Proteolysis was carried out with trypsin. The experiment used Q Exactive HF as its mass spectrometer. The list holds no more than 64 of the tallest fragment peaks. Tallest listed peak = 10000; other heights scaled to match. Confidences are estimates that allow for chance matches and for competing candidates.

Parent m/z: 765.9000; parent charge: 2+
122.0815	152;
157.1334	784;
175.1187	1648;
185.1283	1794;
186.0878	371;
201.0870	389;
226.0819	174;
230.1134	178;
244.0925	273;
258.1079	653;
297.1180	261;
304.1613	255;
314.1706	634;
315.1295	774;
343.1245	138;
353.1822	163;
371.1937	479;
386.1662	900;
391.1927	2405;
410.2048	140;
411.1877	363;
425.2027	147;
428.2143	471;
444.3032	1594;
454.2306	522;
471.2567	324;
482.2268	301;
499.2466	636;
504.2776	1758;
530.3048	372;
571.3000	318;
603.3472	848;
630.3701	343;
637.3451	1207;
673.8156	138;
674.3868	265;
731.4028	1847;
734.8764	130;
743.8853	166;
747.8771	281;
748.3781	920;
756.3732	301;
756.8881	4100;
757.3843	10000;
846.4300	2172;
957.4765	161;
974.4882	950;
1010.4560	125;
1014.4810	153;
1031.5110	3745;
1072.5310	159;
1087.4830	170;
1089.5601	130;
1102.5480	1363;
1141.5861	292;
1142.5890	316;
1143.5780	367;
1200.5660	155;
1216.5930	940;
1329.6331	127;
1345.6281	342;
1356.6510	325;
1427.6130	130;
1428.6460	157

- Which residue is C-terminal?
  Arginine, written R.

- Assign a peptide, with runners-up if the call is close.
  1. QEIATQTEADLRR (prob. 99%)

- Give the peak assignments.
  internal IA-CO 157.1334
y1+ 175.1187
internal IA 185.1283
internal EA 201.0870
a2+ 230.1134
b2+ 258.1079
internal EIA 314.1706
b3-H2O+ 353.1822
b3+ 371.1937
b4-NH3+ 425.2027
y3+ 444.3032
y5+ 630.3701
y11++ 637.3451
prec-H2O++ 756.8881
prec-NH3++ 757.3843
y9-NH3+ 1072.5310
b10+ 1087.4830
y9+ 1089.5601
y10-H2O+ 1142.5890
y10-NH3+ 1143.5780
b11+ 1200.5660
b12+ 1356.6510

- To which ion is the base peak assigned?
  m/z 757.3843: prec-NH3++, the whole peptide after loss of ammonia.

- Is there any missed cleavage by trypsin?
  Count: 1. Location: after R12.

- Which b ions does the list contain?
  b2, b3, b10, b11 and b12.

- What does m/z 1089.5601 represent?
  m/z 1089.5601 is y9+: the last 9 residues (TQTEADLRR), charge 1+.